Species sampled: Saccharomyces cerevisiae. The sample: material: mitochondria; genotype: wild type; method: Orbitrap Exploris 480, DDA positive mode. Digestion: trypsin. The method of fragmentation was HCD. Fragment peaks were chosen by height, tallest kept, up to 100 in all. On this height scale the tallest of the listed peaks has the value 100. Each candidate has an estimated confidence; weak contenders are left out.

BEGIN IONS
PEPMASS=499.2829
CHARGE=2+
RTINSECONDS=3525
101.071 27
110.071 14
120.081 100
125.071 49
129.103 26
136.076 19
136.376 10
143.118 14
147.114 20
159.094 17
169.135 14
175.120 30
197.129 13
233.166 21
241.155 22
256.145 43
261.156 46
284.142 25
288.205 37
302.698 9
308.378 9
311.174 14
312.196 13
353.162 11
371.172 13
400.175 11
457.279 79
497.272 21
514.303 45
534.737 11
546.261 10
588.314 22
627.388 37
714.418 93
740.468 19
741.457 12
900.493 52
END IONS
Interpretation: PWSIPELR
Estimated confidence: high, 90%
Mods: none
Chemical formula: C47H72N12O12
Theoretical neutral mass: 996.5393 Da
Matched intensity: 41%
Protein: Large ribosomal subunit protein uL29m (MRPL4, P36517)
Neutral mass: 996.551 Da
Residues the ladder does not order: P5-E6
Fragment matches: imm. W (159.094) | y1 (175.120) | a2 (256.145) | b2 (284.142) | y2 (288.205) | b3-H2O (353.162) | b3 (371.172) | y4-NH3 (497.272) | y4 (514.303) | y5 (627.388) | y6 (714.418) | y7 (900.493)